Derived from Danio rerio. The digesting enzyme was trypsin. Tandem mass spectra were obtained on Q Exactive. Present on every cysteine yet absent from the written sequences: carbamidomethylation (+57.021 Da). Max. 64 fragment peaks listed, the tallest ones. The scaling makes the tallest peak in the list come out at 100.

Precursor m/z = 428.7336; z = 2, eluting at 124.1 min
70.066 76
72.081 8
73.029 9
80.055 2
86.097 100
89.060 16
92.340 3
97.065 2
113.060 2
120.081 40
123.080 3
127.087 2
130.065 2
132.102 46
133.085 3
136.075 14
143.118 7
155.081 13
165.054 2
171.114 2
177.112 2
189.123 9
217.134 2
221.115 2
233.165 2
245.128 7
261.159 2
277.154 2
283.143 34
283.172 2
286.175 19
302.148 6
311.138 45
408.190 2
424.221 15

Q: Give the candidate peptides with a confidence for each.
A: FYLFPGL
Assignment confidence: probable
Competing matches: none close

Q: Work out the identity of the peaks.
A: 70.066 (Imm-P); 86.097 (Imm-L/I); 120.081 (Imm-F); 127.087 (PG-CO internal); 132.102 (y1); 136.075 (Imm-Y); 155.081 (PG internal); 171.114 (y2-H2O); 189.123 (y2); 217.134 (FP-CO internal); 233.165 (LF-CO internal); 245.128 (FP internal); 261.159 (LF internal); 277.154 (YL internal); 283.143 (a2); 286.175 (y3); 302.148 (FPG internal); 311.138 (b2); 424.221 (b3)

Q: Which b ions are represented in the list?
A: b2 and b3.

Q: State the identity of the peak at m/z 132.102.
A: The peak at m/z 132.102 is assigned to y1, which represents the last residue (L), charge 1+.

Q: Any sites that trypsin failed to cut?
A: Zero.

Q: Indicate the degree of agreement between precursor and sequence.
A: Calc. m/z 428.7338, error -0.5 ppm.